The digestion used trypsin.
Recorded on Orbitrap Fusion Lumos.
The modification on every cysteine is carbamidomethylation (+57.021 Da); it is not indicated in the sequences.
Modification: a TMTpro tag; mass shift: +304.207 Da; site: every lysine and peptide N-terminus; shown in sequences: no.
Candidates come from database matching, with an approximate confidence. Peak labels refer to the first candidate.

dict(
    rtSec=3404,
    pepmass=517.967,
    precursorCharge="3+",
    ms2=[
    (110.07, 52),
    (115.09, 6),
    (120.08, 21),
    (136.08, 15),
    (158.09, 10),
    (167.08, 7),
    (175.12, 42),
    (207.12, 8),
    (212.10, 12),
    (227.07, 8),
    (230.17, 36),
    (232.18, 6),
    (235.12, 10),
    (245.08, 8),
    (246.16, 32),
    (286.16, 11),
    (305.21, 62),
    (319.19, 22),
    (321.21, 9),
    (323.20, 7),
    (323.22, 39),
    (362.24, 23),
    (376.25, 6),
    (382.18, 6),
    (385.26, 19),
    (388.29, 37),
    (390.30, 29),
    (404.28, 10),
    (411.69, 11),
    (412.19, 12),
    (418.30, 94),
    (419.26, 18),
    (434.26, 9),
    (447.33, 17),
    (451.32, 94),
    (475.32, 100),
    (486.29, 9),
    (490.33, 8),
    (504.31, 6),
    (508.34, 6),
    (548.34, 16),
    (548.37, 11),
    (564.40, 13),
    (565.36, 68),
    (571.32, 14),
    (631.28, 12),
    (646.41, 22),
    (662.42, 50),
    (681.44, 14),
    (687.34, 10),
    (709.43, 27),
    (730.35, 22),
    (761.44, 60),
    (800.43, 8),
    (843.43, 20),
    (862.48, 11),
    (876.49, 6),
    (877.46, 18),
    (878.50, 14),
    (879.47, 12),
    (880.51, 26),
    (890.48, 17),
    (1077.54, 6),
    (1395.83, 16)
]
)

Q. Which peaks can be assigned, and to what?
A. y1 = 451.32 | y2 = 565.36 | y3 = 662.42 | b1 = 418.30 | b3 = 646.41 | b4 = 761.44 | b5 = 890.48 | y2-NH3 = 548.34 | y3-NH3 2+ = 323.20 | a1 = 390.30 | a5 = 862.48 | tag ion = 305.21

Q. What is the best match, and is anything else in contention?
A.
* IVEDEPNK 99%

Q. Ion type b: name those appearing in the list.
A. b1, b3, b4 and b5.

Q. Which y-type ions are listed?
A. y1, y2 and y3.